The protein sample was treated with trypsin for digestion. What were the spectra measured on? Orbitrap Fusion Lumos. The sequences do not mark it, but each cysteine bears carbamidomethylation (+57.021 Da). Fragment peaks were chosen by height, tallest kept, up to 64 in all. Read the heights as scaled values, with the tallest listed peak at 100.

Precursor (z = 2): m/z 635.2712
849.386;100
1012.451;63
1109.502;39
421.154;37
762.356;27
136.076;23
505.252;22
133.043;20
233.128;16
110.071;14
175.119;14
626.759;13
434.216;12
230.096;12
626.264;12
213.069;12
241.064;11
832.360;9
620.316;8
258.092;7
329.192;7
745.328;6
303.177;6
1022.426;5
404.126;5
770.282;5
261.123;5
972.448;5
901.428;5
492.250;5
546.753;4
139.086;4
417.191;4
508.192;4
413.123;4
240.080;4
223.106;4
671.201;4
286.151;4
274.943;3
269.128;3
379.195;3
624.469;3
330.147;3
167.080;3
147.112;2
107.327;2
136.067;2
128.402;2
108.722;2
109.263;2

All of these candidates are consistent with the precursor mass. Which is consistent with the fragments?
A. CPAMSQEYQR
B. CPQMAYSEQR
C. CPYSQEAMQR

Best fit: C
Matched fragment ions of the b and y series: 5 for A, 5 for B and 10 for C.

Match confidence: firm
Identified fragments: y1 +R (175.12), y2 +Q (303.18), y3 +M (434.22), y4 +A (505.25), y6 +QE (762.36), y7 +S (849.39), y8 +Y (1012.45), y9 +P (1109.50), b2 +CP (258.09), b3 +Y (421.15), y2-NH3 (286.15), y3-NH3 (417.19), y6-NH3 (745.33), y7-NH3 (832.36), b2-H2O (240.08), a1 (133.04), a2 (230.10), p-H2O²⁺ (626.26), p-NH3²⁺ (626.76), internal PY-CO (233.13), internal PY (261.12), Y immonium (136.08)